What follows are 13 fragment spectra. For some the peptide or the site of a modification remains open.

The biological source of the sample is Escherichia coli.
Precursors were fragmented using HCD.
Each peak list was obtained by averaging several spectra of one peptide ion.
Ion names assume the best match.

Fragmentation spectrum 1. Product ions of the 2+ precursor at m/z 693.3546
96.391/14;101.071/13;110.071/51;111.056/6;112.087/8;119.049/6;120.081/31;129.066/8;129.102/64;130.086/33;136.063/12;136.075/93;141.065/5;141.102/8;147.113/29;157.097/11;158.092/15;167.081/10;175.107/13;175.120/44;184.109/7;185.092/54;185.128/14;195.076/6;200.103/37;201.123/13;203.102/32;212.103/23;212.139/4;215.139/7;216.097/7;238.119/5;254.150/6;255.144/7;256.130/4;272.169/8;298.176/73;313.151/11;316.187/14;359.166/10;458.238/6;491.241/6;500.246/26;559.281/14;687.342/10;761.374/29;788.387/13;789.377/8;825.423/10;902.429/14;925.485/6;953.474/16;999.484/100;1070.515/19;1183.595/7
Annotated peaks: 175.120 y(1); 272.169 y(2); 458.238 y(4); 559.281 y(5); 687.342 y(6); 788.387 y(7); 902.429 y(8); 500.246 y(9)++; 1070.515 y(10); 1183.595 y(11); 203.102 b(2); 316.187 b(3); 999.484 b(10); 158.092 y(1)-NH3; 255.144 y(2)-NH3; 491.241 y(9)-H2O++; 185.092 b(2)-H2O; 298.176 b(3)-H2O; 175.107 a(2); 184.109 internal PN-CO; 185.128 internal LA; 212.103 internal PN; 215.139 internal TL; 216.097 internal NT; 313.151 internal PNT; 101.071 immonium Q; 112.087 immonium R-NH3; 789.377 y(7) isotope
Candidate: TTLAPNTQTAS(fo)PR
Est. probability: 95%

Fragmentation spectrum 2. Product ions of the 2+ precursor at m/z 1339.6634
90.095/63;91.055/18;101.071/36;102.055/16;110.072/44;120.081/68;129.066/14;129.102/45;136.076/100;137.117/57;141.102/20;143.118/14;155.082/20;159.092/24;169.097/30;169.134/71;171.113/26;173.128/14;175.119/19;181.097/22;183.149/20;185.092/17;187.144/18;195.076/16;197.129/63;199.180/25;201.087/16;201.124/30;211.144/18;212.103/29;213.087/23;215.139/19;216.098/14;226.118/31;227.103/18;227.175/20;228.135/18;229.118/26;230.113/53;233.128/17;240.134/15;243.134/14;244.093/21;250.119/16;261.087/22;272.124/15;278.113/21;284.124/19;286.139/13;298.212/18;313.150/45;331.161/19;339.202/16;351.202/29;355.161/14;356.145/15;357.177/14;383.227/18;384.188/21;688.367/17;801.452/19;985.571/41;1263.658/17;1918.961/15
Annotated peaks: 230.113 b(2); 331.161 b(3); 357.177 y(3)-NH3; 212.103 b(2)-H2O; 213.087 b(2)-NH3; 313.150 b(3)-H2O; 384.188 b(4)-H2O; 298.212 internal AII; 339.202 internal APVA; 356.145 internal PQ(deam)E; 101.071 immonium Q; 102.055 immonium E; 120.081 immonium F; 136.076 immonium Y
Candidate: TQTAPVATPQ(deam)ELADYDAIIFGTPTR(cit)
Est. probability: 60%

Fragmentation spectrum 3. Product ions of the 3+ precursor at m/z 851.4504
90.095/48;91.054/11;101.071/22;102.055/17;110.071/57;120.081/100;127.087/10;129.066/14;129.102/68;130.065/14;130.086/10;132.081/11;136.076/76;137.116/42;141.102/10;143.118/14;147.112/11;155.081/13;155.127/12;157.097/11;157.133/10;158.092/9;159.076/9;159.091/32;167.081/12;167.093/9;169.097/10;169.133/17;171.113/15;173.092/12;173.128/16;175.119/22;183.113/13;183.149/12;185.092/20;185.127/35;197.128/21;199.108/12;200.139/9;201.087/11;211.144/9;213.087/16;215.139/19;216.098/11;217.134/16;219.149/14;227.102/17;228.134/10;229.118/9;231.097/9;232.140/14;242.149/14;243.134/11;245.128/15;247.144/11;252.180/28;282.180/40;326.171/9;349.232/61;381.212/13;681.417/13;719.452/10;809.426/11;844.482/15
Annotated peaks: 155.127 y(1); 252.180 y(2); 349.232 y(3); 175.119 y(3)++; 232.140 y(4)++; 809.426 y(8); 681.417 b(6); 844.482 b(7); 137.116 y(1)-H2O; 101.071 immonium Q; 120.081 immonium F; 136.076 immonium Y; 159.091 immonium W
Candidate: K(+8)QGLFVYPSLTVTWDGSTTNPPK(+8)
Est. probability: 90%

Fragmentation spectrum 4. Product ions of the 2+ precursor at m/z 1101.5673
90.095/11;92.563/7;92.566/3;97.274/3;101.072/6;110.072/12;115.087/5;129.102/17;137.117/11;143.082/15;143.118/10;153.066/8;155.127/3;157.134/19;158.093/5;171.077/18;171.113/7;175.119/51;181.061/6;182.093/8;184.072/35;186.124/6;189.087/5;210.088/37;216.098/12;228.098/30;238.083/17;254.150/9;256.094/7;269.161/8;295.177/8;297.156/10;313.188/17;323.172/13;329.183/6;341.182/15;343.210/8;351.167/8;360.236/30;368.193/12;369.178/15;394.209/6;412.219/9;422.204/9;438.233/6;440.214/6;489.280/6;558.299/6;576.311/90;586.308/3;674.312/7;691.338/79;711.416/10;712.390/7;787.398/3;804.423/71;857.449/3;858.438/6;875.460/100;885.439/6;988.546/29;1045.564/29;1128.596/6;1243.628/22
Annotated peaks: 175.119 y(1); 360.236 y(3); 489.280 y(4); 576.311 y(5); 691.338 y(6); 804.423 y(7); 875.460 y(8); 988.546 y(9); 1045.564 y(10); 158.093 y(1)-NH3; 343.210 y(3)-NH3; 558.299 y(5)-H2O; 674.312 y(6)-NH3; 858.438 y(8)-NH3; 1128.596 y(11)-H2O; 143.118 internal GL-CO; 171.077 internal ST-H2O; 171.113 internal GL; 186.124 internal GK; 189.087 internal ST; 216.098 internal NT; 313.188 internal AIQ; 101.072 immonium Q
Candidate: TAIQNTGK(+8)M(ox)STGLALDSEGKR
Est. probability: 99%

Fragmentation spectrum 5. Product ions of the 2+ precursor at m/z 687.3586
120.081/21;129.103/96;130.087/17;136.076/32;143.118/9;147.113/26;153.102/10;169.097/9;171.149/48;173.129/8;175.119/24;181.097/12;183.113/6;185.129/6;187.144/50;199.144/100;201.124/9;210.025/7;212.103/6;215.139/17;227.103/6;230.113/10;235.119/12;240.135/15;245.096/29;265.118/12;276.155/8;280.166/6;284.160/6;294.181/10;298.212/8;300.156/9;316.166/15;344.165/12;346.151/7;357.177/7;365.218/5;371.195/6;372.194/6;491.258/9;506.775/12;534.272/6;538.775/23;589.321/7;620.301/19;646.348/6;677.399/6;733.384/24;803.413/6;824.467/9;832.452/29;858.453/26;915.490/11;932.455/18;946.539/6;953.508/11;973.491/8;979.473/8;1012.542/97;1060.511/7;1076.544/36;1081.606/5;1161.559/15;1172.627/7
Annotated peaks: 147.113 y(1); 294.181 y(2); 365.218 y(3); 677.399 y(6); 824.467 y(7); 953.508 y(8); 1081.606 y(9); 129.103 y(1)-H2O; 130.087 y(1)-NH3; 265.118 a(2); 120.081 immonium F; 136.076 immonium Y
Candidate: YEKEFAQLAFK
Est. probability: 90%

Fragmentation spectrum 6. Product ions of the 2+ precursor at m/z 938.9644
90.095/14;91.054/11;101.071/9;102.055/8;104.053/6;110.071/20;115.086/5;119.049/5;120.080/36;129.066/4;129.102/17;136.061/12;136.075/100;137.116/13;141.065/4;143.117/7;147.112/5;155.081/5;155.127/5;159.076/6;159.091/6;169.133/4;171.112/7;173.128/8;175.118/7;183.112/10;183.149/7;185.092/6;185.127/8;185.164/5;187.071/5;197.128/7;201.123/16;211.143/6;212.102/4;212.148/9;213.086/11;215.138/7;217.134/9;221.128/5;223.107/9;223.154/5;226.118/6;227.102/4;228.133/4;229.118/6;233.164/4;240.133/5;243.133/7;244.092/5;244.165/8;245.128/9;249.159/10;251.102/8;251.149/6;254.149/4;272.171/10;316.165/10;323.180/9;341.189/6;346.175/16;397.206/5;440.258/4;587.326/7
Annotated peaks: 201.123 b(2); 183.112 b(2)-H2O; 346.175 b(3)-H2O; 173.128 a(2); 102.055 immonium E; 120.080 immonium F; 136.075 immonium Y
Candidate: ISYISTGGGAF(deam)LEFVEGK(deam)
Est. probability: 60%

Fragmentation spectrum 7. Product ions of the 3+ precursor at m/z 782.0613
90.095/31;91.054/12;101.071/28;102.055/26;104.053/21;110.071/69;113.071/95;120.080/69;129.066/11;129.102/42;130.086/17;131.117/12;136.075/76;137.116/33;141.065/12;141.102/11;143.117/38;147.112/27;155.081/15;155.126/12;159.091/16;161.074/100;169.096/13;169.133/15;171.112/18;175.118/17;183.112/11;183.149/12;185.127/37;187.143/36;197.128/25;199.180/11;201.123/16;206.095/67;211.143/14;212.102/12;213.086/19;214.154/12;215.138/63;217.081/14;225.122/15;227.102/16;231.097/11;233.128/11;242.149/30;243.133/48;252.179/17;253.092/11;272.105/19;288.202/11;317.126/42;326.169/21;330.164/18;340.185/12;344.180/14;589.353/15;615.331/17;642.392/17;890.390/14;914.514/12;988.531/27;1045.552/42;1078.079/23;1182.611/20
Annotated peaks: 185.127 y(1); 615.331 y(5); 988.531 y(8); 1045.552 y(9); 1182.611 y(10); 243.133 b(2); 344.180 b(3); 225.122 b(2)-H2O; 326.169 b(3)-H2O; 215.138 a(2); 330.164 internal ISE; 102.055 immonium E; 110.071 immonium H; 120.080 immonium F; 136.075 immonium Y
Candidate: IETLFTNDLDHGPYISETLR(+10)
Est. probability: 90%

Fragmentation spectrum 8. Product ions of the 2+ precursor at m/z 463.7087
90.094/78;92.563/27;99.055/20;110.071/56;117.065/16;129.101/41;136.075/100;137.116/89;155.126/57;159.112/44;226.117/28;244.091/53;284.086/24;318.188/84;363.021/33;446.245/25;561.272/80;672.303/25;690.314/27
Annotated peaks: 226.117 b(3)-H2O; 117.065 a(2); 136.075 immonium Y
Candidate: GSVEN(deam)GAYK(deam)
Est. probability: 60%

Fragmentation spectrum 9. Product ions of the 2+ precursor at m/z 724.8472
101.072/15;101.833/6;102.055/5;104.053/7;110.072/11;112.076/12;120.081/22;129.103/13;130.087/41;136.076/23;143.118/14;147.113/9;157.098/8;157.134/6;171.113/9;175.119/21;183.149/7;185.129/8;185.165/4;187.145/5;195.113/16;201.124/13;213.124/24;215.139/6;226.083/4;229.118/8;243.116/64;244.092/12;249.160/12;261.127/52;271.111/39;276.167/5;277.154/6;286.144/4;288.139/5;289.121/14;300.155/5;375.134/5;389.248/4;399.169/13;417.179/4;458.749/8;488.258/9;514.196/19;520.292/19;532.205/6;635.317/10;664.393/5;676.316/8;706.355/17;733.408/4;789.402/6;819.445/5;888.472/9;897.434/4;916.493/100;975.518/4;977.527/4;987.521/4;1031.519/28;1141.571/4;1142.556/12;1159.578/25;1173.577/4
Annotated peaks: 175.119 y(1); 276.167 y(2); 389.248 y(3); 520.292 y(4); 635.317 y(5); 706.355 y(6); 819.445 y(7); 916.493 y(8); 458.749 y(8)++; 1031.519 y(9); 1159.578 y(10); 1141.571 y(10)-H2O; 1142.556 y(10)-NH3; 300.155 internal IAD; 375.134 internal MQD; 101.072 immonium Q; 104.053 immonium M
Candidate: (pam)-SMQDPIADMLTR
Est. probability: 99%

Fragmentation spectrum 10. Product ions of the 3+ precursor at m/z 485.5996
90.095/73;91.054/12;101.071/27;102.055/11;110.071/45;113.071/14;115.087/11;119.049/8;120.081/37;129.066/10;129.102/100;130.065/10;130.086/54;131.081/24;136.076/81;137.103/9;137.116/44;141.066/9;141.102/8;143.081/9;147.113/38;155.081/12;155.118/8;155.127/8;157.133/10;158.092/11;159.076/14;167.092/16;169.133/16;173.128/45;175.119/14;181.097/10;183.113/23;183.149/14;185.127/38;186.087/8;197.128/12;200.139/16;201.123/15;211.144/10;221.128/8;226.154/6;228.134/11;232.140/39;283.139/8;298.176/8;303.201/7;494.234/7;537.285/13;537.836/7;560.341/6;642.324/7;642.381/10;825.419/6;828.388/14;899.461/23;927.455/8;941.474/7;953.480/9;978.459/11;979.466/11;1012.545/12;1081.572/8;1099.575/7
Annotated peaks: 175.119 y(1); 232.140 y(2); 494.234 y(4); 978.459 y(9); 228.134 b(2); 158.092 y(1)-NH3; 200.139 a(2); 101.071 immonium Q; 120.081 immonium F; 979.466 y(9) isotope
Candidate: LNIK(+8)PGQTTFDGR
Est. probability: 90%

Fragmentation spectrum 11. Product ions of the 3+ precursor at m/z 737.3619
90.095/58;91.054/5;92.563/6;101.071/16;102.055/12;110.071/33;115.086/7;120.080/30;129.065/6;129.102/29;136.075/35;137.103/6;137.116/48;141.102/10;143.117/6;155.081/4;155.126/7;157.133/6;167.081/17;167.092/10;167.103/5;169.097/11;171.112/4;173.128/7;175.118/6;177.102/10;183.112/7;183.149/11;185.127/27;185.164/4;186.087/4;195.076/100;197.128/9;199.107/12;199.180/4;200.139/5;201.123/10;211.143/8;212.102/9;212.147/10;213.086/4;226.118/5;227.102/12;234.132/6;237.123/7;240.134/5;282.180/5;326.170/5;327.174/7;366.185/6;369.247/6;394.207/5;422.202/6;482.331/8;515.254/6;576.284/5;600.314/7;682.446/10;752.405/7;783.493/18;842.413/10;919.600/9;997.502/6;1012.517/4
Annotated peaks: 600.314 y(9)-NH3++; 102.055 immonium E
Candidate: (succ)-DPLVPEENDK(succ)TTVIALR(succ)
Est. probability: 60%

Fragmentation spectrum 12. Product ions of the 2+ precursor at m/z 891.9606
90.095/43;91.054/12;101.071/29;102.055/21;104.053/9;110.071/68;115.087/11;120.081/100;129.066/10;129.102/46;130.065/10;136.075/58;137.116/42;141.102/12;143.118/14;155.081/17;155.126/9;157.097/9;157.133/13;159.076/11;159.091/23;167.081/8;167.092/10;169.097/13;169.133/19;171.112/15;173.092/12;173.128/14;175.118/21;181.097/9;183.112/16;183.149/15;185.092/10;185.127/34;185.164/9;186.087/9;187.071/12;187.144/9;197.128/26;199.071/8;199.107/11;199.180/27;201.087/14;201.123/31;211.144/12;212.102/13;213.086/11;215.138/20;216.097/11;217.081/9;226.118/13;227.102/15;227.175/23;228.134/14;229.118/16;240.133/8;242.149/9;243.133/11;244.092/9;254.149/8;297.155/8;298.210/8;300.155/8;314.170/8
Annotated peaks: 185.127 y(1); 228.134 b(2); 297.155 b(3)-H2O; 102.055 immonium E; 120.081 immonium F; 159.091 immonium W
Candidate: LNSFWLLDSEK(+8)GEAR(+10)
Est. probability: 60%

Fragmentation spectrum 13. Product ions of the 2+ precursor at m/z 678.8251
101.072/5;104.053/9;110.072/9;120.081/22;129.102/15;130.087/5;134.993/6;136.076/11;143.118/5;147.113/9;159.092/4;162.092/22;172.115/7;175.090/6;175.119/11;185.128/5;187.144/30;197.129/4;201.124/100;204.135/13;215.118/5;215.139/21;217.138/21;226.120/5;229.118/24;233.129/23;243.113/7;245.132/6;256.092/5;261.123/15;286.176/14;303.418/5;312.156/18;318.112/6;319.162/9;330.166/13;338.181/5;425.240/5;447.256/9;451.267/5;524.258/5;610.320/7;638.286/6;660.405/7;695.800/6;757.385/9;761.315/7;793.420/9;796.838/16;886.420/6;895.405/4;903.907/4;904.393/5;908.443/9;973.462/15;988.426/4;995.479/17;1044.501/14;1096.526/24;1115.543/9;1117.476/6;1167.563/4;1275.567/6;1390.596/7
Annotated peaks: 175.119 y(1); 338.181 y(2); 451.267 y(3); 793.420 y(6); 908.443 y(7); 995.479 y(8); 1096.526 y(9); 1167.563 y(10); 261.123 b(2); 243.113 b(2)-H2O; 162.092 a(1); 233.129 a(2); 120.081 immonium F; 136.076 immonium Y
Candidate: (ac)-FATSDLNDLYR
Est. probability: 99%